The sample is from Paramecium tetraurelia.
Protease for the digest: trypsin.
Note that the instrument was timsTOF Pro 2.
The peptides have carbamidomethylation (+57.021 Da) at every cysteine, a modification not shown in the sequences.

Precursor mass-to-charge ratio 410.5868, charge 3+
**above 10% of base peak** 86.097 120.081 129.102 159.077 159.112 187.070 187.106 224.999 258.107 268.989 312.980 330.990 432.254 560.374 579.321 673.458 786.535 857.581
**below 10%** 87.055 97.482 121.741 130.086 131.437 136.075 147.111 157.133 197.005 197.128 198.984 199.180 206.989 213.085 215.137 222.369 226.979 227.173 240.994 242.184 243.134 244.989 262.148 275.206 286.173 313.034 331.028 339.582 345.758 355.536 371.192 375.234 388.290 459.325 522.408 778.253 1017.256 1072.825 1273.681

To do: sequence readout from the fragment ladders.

The neutral mass calculated from the precursor m/z 410.5868 and charge 3+ is 1228.739 Da.

y series (read from the C-terminus; start 19.018, water plus a proton):
y1 147.111: +128.093 = K
y2 275.206: +128.095 = K
y3 388.290: +113.084 = L/I
y4 459.325: +71.035 = A
y5 560.374: +101.049 = T
y6 673.458: +113.084 = L/I
y7 786.535: +113.077 = L/I
y8 857.581: +71.046 = A
The gap from the last y ion to the whole peptide (MH+) is 372.16, which corresponds to a mass that would fit W + W

From these steps alone: [372.16 Da]ALLTALKK. L = Leu or Ile.

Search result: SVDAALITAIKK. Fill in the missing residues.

372.16 = SVDA (calculated 372.164)
The peptide's calculated mass is 1228.739 Da.

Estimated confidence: 0.99
Matched peaks: 86.097 L/I immonium, 129.102 y1-18, 130.086 y1-17, 147.111 y1, 159.112 a2, 187.106 b2, 258.107 int. DAA, 275.206 y2, 286.173 int. ITA, 371.192 int. DAAL, 388.290 y3, 459.325 y4, 560.374 y5, 673.458 y6, 786.535 y7, 857.581 y8